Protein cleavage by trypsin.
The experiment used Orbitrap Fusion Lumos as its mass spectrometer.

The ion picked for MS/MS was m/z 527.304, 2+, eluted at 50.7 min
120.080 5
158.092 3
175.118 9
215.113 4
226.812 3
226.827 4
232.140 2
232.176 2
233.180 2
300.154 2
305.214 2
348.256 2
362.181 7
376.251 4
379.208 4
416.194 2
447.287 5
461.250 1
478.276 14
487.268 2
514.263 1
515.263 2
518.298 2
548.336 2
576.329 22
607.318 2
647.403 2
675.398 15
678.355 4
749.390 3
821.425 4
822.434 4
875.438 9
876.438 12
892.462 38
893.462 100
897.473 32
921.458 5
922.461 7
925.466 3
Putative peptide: (tmtpro)-AAEVFGR
Certainty: 99%
Modifications: a TMTpro tag on the N-terminus; Molecular formula: C41[13C]7H77N11[15N]2O13; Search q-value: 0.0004; Residues the ladder does not order: none
Identified fragments:
120.080 5 immonium F
158.092 3 y(1)-NH3
175.118 9 y(1)
215.113 4 y(2)-NH3
226.812 3 n/a
226.827 4 n/a
232.140 2 y(2)
232.176 2 n/a
233.180 2 n/a
300.154 2 internal AEV
305.214 2 cleaved tag
348.256 2 a(1)
362.181 7 y(3)-NH3
376.251 4 b(1)
379.208 4 y(3)
416.194 2 n/a
447.287 5 b(2)
461.250 1 y(4)-NH3
478.276 14 y(4)
487.268 2 n/a
514.263 1 n/a
515.263 2 n/a
518.298 2 precursor-H2O++
548.336 2 a(3)
576.329 22 b(3)
607.318 2 y(5)
647.403 2 a(4)
675.398 15 b(4)
678.355 4 y(6)
749.390 3 n/a
821.425 4 n/a
822.434 4 n/a
875.438 9 n/a
876.438 12 n/a
892.462 38 n/a
893.462 100 n/a
897.473 32 n/a
921.458 5 n/a
922.461 7 n/a
925.466 3 n/a